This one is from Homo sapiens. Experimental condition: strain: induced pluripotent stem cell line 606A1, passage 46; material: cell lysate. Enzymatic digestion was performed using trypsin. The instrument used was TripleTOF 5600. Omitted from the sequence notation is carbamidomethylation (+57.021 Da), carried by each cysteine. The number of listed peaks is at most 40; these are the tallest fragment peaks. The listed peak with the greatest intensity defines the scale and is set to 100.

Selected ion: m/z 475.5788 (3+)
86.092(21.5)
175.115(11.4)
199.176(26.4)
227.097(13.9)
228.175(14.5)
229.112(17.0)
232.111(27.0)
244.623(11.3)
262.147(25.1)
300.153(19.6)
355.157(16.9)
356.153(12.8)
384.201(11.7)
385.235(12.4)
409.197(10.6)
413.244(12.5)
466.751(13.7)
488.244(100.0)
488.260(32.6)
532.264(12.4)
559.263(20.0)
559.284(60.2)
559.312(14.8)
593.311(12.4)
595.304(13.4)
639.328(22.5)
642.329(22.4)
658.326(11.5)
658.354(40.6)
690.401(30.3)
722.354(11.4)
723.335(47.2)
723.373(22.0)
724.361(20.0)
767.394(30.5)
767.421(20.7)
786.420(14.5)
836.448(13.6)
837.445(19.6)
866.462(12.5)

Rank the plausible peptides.
1) VEALPEQVAPESR, 99%

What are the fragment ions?
244.623 is y4^2+; 262.147 is y2; 300.153 is b3; 413.244 is b4; 488.244 is y4; 559.284 is y5; 639.328 is b6; 658.354 is y6; 767.394 is b7; 786.420 is y7; 866.462 is b8